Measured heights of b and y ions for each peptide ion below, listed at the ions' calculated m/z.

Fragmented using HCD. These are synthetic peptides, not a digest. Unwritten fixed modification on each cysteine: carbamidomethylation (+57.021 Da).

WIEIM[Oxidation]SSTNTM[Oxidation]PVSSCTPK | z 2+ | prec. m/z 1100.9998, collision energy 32
147.113;50 [y1]
244.166;430 [y2]
300.171;440 [b2]
345.213;100 [y3]
429.213;649 [b3]
505.244;110 [y4]
542.297;110 [b4]
592.276;240 [y5]
679.308;559 [y6]
689.333;50 [b5]
778.376;20 [y7]
875.429;999 [y8]
1022.465;120 [y9]
1123.512;130 [y10]
1237.555;110 [y11]
1338.603;100 [y12]
1425.635;120 [y13]
1512.667;140 [y14]
1659.702;80 [y15]

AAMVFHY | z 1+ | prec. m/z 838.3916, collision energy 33
143.081;20 [b2]
182.081;10 [y1]
274.122;400 [b3]
319.140;999 [y2]
373.190;250 [b4]
466.208;340 [y3]
520.259;90 [b5]
565.277;70 [y4]
657.318;200 [b6]
696.317;40 [y5]
767.354;10 [y6]

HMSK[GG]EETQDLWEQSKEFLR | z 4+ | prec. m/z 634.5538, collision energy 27
175.119;90 [y1]
269.107;170 [b2]
288.203;40 [y2]
299.642;50 [b4^2]
364.163;120 [b5^2]
390.224;60 [y6^2]
428.685;140 [b6^2]
435.271;60 [y3]
454.253;60 [y7^2]
479.208;160 [b7^2]
518.775;100 [y8^2]
543.238;60 [b8^2]
560.618;50 [y13^3]
564.314;150 [y4]
600.751;170 [b9^2]
611.814;460 [y9^2]
657.293;70 [b10^2]
668.356;400 [y10^2]
692.409;100 [y5]
725.870;999 [y11^2]
727.319;130 [b5]
756.369;170 [y17^3]
779.441;170 [y6]
789.899;529 [y12^2]
800.050;70 [y18^3]
840.423;450 [y13^2]
856.362;160 [b6]
904.944;170 [y14^2]
907.500;100 [y7]
957.409;60 [b7]
969.466;100 [y15^2]
1036.542;120 [y8]
1222.621;40 [y9]

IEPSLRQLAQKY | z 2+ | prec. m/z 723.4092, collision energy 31
182.081;130 [y1]
243.134;280 [b2]
310.176;280 [y2]
438.235;40 [y3]
509.272;50 [y4]
553.819;10 [y9^2]
602.346;999 [y10^2]
632.872;20 [b11^2]
666.867;120 [y11^2]
696.404;30 [b6]
824.462;20 [b7]
906.516;30 [y7]
937.547;60 [b8]
1008.584;120 [b9]
1019.600;20 [y8]
1106.632;30 [y9]
1136.642;200 [b10]
1203.684;370 [y10]
1332.727;10 [y11]

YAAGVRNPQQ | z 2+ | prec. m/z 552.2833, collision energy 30
147.076;410 [y1]
235.108;879 [b2]
306.145;210 [b3]
372.188;260 [y3]
462.235;120 [b5]
642.332;210 [y5]
732.379;250 [b7]
741.400;180 [y6]
798.422;559 [y7]
869.459;999 [y8]
940.496;220 [y9]
957.490;310 [b9]

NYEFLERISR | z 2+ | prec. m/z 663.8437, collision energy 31
175.119;689 [y1]
262.151;190 [y2]
278.114;729 [b2]
330.693;20 [y5^2]
375.235;230 [y3]
387.235;30 [y6^2]
407.156;579 [b3]
460.769;999 [y7^2]
476.730;20 [b7^2]
525.291;210 [y8^2]
531.336;400 [y4]
554.225;160 [b4]
606.822;290 [y9^2]
660.379;90 [y5]
667.309;70 [b5]
773.463;100 [y6]
796.351;50 [b6]
920.531;140 [y7]
952.452;160 [b7]
1049.574;140 [y8]
1065.536;90 [b8]
1152.568;330 [b9]

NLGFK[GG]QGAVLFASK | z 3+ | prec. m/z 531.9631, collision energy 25
147.113;40 [y1]
228.134;380 [b2]
234.145;80 [y2]
283.171;30 [y5^2]
285.156;60 [b3]
305.182;100 [y3]
332.705;30 [y6^2]
337.685;30 [b5^2]
368.224;10 [y7^2]
401.714;20 [b6^2]
432.224;30 [b4]
452.250;260 [y4]
460.764;10 [y9^2]
465.743;20 [b8^2]
515.277;30 [b9^2]
565.334;360 [y5]
581.833;230 [y10^2]
645.354;20 [b11^2]
655.367;130 [y11^2]
664.403;280 [y6]
674.362;40 [b5]
683.878;999 [y12^2]
735.440;80 [y7]
740.420;120 [y13^2]
792.461;370 [y8]
802.421;70 [b6]
859.442;10 [b7]
920.520;160 [y9]
930.479;50 [b8]
1029.548;30 [b9]
1162.658;20 [y10]

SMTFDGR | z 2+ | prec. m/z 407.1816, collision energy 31
175.119;80 [y1]
219.080;150 [b2]
232.140;669 [y2]
247.622;20 [y4^2]
298.145;10 [y5^2]
320.127;30 [b3]
347.167;230 [y3]
494.236;300 [y4]
595.283;999 [y5]
726.324;20 [y6]

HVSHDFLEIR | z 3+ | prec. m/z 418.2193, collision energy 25
175.119;80 [y1]
231.116;360 [b4^2]
237.135;90 [b2]
265.668;20 [y4^2]
288.203;370 [y2]
288.630;999 [b5^2]
324.167;30 [b3]
339.203;20 [y5^2]
362.164;400 [b6^2]
417.246;450 [y3]
418.706;100 [b7^2]
461.226;70 [b4]
465.246;80 [y7^2]
483.227;100 [b8^2]
508.762;130 [y8^2]
530.330;569 [y4]
558.296;120 [y9^2]
576.253;190 [b5]
677.398;340 [y5]
723.321;60 [b6]
792.425;190 [y6]

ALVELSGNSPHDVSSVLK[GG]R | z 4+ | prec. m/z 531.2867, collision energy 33
175.119;150 [y1]
185.128;569 [b2]
265.674;90 [y3^2]
284.197;150 [b3]
315.208;20 [y4^2]
413.239;110 [b4]
417.257;300 [y2]
530.341;579 [y3]
570.636;30 [y15^3]
577.817;160 [y9^2]
626.344;390 [y10^2]
629.409;130 [y4]
669.860;130 [y11^2]
670.377;70 [b7]
716.441;160 [y5]
726.881;100 [y12^2]
747.365;70 [b15^2]
755.392;390 [y13^2]
798.908;999 [y14^2]
803.473;260 [y6]
855.450;460 [y15^2]
902.542;120 [y7]
919.971;110 [y16^2]
1017.569;150 [y8]
1154.628;60 [y9]
1251.680;70 [y10]